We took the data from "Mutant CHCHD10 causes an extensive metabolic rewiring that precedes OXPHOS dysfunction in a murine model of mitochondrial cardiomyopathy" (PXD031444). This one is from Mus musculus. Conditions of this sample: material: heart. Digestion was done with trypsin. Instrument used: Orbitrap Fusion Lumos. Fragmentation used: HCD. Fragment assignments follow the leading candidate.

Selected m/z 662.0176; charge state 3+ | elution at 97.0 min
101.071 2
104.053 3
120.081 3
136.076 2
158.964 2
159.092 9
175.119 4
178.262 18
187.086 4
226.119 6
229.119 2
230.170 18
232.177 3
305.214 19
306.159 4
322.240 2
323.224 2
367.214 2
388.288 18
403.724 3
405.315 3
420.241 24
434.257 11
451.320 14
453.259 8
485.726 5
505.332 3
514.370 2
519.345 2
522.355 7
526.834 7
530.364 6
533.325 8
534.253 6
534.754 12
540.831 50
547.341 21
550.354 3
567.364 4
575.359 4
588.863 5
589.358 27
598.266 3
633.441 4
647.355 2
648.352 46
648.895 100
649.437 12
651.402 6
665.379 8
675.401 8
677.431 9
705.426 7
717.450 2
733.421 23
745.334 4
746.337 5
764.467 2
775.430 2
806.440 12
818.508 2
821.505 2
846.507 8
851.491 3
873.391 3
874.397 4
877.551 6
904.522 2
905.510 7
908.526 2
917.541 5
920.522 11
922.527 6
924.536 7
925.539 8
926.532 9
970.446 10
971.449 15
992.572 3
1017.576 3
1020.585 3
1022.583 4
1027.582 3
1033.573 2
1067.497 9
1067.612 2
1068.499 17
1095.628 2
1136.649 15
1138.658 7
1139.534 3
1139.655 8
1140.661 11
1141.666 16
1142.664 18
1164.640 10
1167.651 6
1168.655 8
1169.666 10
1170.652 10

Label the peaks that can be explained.
101.071 = Q immonium, 104.053 = M immonium, 120.081 = F immonium, 136.076 = Y immonium, 159.092 = W immonium, 175.119 = y1, 305.214 = cleaved tag, 306.159 = y2, 434.257 = b1, 485.726 = y7^2, 519.345 = a2, 534.253 = y8^2, 547.341 = b2, 598.266 = y4, 705.426 = a3, 733.421 = b3, 745.334 = y5, 818.508 = a4, 846.507 = b4, 873.391 = y6, 917.541 = b5, 970.446 = y7, 1067.497 = y8

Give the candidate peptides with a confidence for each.
1. (tmtpro)-EIWLAPPQFYEMR [secure]
Looks chimeric with: (tmtpro)-GALEMVQMAVEAK(tmtpro) (3+), giving 451.320 = y1, 522.355 = y2, 651.402 = y3, 675.401 = b4, 806.440 = b5, 821.505 = y5, 905.510 = b6, 1033.573 = b7